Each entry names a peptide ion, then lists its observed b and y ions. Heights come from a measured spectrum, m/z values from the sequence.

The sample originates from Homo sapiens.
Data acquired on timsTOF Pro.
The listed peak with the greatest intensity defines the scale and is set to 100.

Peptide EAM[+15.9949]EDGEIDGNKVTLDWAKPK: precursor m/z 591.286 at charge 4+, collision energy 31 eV
443.298	100 <y4>
736.399	89 <y13++>
629.377	88 <y5>
744.404	63 <y6>
372.706	56 <y6++>
529.306	53 <y9++>
678.885	47 <y12++>
593.353	45 <y10++>
372.261	44 <y3>
857.462	40 <y15++>
315.192	40 <y5++>
792.941	38 <y14++>
592.192	30 <b5>
958.536	30 <y8>
244.166	30 <y2>
348.122	28 <b3>
477.165	27 <b4>
778.256	25 <b7>
649.213	24 <b6>
702.801	22 <b13++>
885.973	21 <y16++>
1057.604	16 <y9>
650.375	15 <y11++>
857.488	13 <y7>

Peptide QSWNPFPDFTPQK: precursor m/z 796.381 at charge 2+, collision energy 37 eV
832.420	100 <y7>
402.177	50 <b3>
613.273	48 <b5>
372.224	45 <y3>
473.272	45 <y4>
620.340	45 <y5>
735.367	44 <y6>
1076.541	35 <y9>
516.220	33 <b4>
1190.584	7 <y10>
216.098	6 <b2>

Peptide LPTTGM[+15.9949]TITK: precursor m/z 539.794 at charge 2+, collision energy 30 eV
767.397	100 <y7>
666.349	81 <y6>
965.497	71 <y9>
868.444	70 <y8>
609.328	63 <y5>
248.160	51 <y2>
932.476	30 <b9>
718.344	27 <b7>
831.428	9 <b8>

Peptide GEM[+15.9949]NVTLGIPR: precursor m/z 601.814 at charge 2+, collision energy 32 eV
656.409	100 <y6>
442.277	84 <y4>
334.107	58 <b3>
755.477	54 <y7>
272.172	47 <y2>
448.150	44 <b4>
555.361	41 <y5>
869.520	36 <y8>
648.266	31 <b6>
1016.556	26 <y9>
818.371	22 <b8>
385.256	12 <y3>
547.218	6 <b5>

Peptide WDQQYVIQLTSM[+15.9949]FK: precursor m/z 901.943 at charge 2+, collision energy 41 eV
430.172	100 <b3>
742.380	88 <y6>
983.523	88 <y8>
629.296	70 <y5>
1082.591	68 <y9>
721.294	64 <b5>
1061.505	61 <b8>
528.249	59 <y4>
933.446	59 <b7>
1373.713	57 <y11>
558.231	55 <b4>
302.114	45 <b2>
1275.637	44 <b10>
441.217	32 <y3>
820.362	26 <b6>
870.439	11 <y7>

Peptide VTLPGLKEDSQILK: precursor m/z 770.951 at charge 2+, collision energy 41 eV
411.260	100 <b4>
703.398	77 <y6>
588.372	69 <y5>
1168.621	66 <b11>
1227.694	66 <y11>
373.281	57 <y3>
960.536	55 <y8>
1040.562	50 <b10>
832.441	49 <y7>
201.123	45 <b2>
953.530	44 <b9>
1130.642	44 <y10>
1281.705	44 <b12>
260.197	41 <y2>
501.340	38 <y4>
468.282	32 <b5>
314.207	28 <b3>
581.366	20 <b6>
838.503	20 <b8>
1073.620	16 <y9>
1394.789	8 <b13>

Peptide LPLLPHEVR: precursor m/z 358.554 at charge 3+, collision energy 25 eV
637.342	100 <y5>
403.230	42 <y3>
540.289	38 <y4>
319.174	35 <y5++>
324.228	27 <b3>
270.648	26 <y4++>
375.716	23 <y6++>
211.144	21 <b2>
274.187	19 <y2>
750.426	17 <y6>
863.510	11 <y7>